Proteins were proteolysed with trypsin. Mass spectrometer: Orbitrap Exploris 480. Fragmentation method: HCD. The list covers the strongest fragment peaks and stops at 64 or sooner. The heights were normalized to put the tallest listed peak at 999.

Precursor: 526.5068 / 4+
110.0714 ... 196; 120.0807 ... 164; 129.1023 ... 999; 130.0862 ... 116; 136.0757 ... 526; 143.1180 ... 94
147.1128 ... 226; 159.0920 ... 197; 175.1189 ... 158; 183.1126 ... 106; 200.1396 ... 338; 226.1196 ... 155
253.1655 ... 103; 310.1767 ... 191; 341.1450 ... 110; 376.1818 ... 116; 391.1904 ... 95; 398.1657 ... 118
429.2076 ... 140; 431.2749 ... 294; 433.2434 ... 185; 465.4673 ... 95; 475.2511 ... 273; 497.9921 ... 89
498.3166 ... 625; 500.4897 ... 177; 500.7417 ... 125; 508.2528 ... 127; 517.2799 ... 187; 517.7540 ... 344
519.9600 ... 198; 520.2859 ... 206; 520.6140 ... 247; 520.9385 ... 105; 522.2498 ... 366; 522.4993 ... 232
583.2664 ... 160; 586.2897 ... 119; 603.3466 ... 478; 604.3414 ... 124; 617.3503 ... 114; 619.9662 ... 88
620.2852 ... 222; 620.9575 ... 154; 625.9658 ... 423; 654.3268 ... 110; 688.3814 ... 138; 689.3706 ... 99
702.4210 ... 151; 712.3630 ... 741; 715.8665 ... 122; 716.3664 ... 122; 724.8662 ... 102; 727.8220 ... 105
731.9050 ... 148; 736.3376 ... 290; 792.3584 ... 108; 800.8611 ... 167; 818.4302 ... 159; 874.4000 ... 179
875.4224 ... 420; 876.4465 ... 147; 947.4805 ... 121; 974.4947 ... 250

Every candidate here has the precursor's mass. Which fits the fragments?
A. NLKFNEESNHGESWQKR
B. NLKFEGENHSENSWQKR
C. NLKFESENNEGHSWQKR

B

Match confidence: very high
Matched peaks:
110.0714 → immonium H
120.0807 → immonium F
159.0920 → immonium W
175.1189 → y(1)
200.1396 → a(2)
391.1904 → y(9)^3
429.2076 → y(10)^3
431.2749 → y(3)
517.7540 → y(8)^2
522.2498 → precursor-NH3^4
522.4993 → precursor-NH3^4+i
583.2664 → y(14)^3
586.2897 → y(9)^2
617.3503 → y(4)
625.9658 → y(15)^3
689.3706 → b(6)
727.8220 → y(12)-NH3^2
736.3376 → y(12)^2
792.3584 → y(13)-NH3^2
800.8611 → y(13)^2
818.4302 → y(6)
874.4000 → y(14)^2
947.4805 → y(7)
Looks chimeric with: LRPETDYVKVNDK [z=3] - y(1) 147.1128, y(3) 376.1818, y(4) 475.2511, y(5) 603.3466, y(6) 702.4210, b(6) 712.3630, b(8) 974.4947